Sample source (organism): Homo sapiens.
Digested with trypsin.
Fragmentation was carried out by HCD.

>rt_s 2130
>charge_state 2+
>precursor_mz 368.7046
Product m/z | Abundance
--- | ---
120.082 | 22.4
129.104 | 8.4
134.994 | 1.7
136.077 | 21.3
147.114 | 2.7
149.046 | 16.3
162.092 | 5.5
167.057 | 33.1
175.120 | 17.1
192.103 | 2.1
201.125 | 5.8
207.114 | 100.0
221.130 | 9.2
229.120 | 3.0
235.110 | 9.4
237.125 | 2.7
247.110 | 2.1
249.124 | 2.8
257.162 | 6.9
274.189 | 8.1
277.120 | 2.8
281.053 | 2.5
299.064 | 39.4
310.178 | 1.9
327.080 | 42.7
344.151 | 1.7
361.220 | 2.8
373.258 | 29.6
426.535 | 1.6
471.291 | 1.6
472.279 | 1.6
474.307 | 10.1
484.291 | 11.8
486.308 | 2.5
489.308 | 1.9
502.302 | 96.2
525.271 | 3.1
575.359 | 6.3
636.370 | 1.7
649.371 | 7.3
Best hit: SFEVVR
Assignment confidence: almost certain, 99%
Not ruled out: nothing close
Molecular formula: C33H53N9O10; Calculated mass: 735.3915 Da; Error: +4.2 ppm; Bond coverage: 5 of 5; Precursor neutral mass: 735.395 Da
Fragment ions: 120.082 imm F | 175.120 y1 | 201.125 internal-EV-CO | 207.114 a2 | 229.120 internal-EV | 235.110 b2 | 249.124 internal-FE-CO | 257.162 y2-NH3 | 274.189 y2 | 277.120 internal-FE | 373.258 y3 | 484.291 y4-H2O | 502.302 y4 | 649.371 y5